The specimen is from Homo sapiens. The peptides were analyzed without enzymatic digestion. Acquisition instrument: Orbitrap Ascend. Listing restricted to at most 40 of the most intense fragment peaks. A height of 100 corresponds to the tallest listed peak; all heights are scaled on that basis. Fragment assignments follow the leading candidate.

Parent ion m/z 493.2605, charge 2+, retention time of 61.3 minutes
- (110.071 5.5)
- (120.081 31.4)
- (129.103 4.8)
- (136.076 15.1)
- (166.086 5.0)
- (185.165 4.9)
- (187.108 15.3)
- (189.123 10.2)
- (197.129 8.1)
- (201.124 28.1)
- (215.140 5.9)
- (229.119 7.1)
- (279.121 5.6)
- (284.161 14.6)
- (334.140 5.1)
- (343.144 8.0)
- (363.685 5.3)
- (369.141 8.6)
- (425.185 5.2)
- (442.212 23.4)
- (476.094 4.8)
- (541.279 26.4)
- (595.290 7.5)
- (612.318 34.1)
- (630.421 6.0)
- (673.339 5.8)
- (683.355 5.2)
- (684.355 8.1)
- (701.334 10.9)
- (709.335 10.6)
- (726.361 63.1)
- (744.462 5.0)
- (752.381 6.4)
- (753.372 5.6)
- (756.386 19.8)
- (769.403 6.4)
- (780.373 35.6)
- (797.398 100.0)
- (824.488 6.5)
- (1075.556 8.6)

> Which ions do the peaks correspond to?
y(2) +VA 189.123
b(3) +NPM 343.144
b(4) +V 442.212
b(5) +V 541.279
b(6) +A 612.318
b(7) +N 726.361
b(8) +A 797.398
b(4)-NH3 425.185
b(6)-NH3 595.290
b(7)-NH3 709.335
b(8)-NH3 780.373
a(8) 769.403

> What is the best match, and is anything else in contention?
NPMVVANAVA (near certain, 99%)

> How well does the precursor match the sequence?
Error +0.2 ppm vs. calculated m/z 493.2604.

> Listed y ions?
y2.

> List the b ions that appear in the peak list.
b3, b4, b5, b6, b7 and b8.

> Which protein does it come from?
AP-1 complex subunit beta-1 (AP1B1, Q10567), residues 173 to 182; number of other genes with the same peptide: 1.